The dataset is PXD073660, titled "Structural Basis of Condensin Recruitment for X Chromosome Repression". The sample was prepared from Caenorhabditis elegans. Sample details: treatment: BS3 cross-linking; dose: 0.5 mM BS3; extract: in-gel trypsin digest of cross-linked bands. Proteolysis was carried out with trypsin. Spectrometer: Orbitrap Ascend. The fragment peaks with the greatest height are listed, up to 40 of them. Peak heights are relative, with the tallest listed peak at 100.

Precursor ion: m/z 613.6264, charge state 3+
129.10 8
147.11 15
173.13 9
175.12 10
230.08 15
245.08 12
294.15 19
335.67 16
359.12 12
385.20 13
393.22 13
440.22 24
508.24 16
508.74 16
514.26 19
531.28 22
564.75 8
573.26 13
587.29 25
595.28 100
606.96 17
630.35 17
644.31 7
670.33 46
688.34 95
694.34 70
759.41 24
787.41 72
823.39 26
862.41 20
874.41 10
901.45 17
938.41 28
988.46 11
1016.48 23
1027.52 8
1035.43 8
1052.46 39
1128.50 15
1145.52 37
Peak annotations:
m/z 129.10: y1-H2O
m/z 147.11: y1
m/z 230.08: int. ND
m/z 245.08: int. DE
m/z 294.15: y2
m/z 335.67: b6-H2O 2+
m/z 359.12: int. NDE
m/z 385.20: b7-H2O 2+
m/z 393.22: y3
m/z 440.22: b4
m/z 508.24: y4
m/z 508.74: b9 2+
m/z 531.28: y5-CH4SO
m/z 564.75: b10-NH3 2+
m/z 573.26: b10 2+
m/z 587.29: b5
m/z 595.28: y5
m/z 630.35: y6-CH4SO
m/z 670.33: b6-H2O
m/z 688.34: b6
m/z 694.34: y6
m/z 759.41: a7
m/z 787.41: b7
m/z 823.39: y7
m/z 874.41: y8-CH4SO
m/z 901.45: b8
m/z 938.41: y8
m/z 988.46: y9-CH4SO
m/z 1016.48: b9
m/z 1035.43: y9-NH3
m/z 1052.46: y9
m/z 1128.50: b10-NH3
m/z 1145.52: b10
Candidates:
1. RPADFTVNDEVSDVM[Oxidation]K (prob. 99%)
Molecular formula: C77H123N21O29S | Bond coverage: 12 of 15 | Organism: Caenorhabditis elegans | Residues whose order the peaks leave open: R1-D4